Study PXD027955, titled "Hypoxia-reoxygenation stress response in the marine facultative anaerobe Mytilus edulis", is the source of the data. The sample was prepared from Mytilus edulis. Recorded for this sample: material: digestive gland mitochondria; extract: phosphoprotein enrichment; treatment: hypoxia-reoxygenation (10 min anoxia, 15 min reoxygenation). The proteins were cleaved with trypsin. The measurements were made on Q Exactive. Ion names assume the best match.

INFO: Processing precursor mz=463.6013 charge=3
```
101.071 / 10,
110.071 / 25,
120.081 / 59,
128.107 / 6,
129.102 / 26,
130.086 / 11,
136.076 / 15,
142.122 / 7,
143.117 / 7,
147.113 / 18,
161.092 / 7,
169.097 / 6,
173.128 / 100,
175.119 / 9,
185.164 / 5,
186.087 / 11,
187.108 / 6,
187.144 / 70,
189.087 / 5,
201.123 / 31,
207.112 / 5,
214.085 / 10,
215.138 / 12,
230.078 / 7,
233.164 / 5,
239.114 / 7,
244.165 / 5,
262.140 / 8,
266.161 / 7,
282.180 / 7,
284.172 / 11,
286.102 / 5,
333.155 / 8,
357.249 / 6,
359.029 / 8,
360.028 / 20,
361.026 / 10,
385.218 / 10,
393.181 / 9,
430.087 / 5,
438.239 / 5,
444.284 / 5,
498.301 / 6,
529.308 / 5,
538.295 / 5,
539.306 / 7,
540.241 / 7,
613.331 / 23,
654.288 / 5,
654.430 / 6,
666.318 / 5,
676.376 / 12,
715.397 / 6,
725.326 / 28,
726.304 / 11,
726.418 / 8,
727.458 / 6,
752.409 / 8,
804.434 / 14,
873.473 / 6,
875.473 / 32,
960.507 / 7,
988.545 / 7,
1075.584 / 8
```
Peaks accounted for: 147.113 -> y1 +K; 187.108 -> y3^2 +PE; 529.308 -> y4 +R; 676.376 -> y5 +F; 804.434 -> y6 +Q; 875.473 -> y7 +A; 438.239 -> y7^2; 988.545 -> y8 +I; 1075.584 -> y9 +S; 538.295 -> y9^2; 215.138 -> b2 +TI; 129.102 -> y1-H2O; 130.086 -> y1-NH3; 613.331 -> b11-NH3^2; 187.144 -> a2; 101.071 -> imm(Q); 120.081 -> imm(F)
Possible peptides:
1. TIVSIAQFRPEK	very strong, 99%
Mods: none
Chemical formula: C63H105N17O18
Precursor error: -0.2 ppm
Backbone bonds with an ion: 9 of 11
Neutral mass: 1387.782 Da
Order not fixed by the main ion series: T1-I2, P10-E11